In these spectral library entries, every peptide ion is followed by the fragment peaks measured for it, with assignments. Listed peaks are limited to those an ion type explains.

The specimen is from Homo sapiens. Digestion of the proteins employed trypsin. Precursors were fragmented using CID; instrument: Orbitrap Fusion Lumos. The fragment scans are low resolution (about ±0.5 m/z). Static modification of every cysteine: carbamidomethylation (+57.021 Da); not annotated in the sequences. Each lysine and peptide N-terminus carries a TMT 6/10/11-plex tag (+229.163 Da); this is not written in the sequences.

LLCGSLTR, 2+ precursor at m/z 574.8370
175.15	0.17 y(1)
315.27	0.19 a(1)
343.27	0.53 b(1)
456.39	0.37 b(2)
533.35	0.16 y(5)
565.90	0.89 precursor-H2O++
616.45	0.20 b(3)
673.48	0.13 b(4)
693.41	0.42 y(6)
742.45	0.14 b(5)-H2O
760.53	0.46 b(5)
806.51	1.00 y(7)
845.59	0.10 a(6)
855.55	0.11 b(6)-H2O
873.61	0.60 b(6)
956.60	0.07 b(7)-H2O
974.64	0.59 b(7)
Probability: 99%

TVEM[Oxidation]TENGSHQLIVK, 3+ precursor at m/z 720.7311
376.36	0.50 y(1)
377.37	0.10 y(1) isotope
475.47	1.00 y(2)
476.46	0.31 y(2) isotope
484.10	0.28 y(6)++
588.54	0.94 y(3)
589.53	0.42 y(3) isotope
657.40	0.15 b(10)-H2O++
701.55	0.85 y(4)
702.58	0.48 y(4) isotope
730.77	0.75 b(11)++
829.70	0.52 y(5)
830.67	0.32 y(5) isotope
936.54	0.15 b(6)
937.51	0.11 b(6) isotope
1194.61	0.15 b(9)
Probability: 99%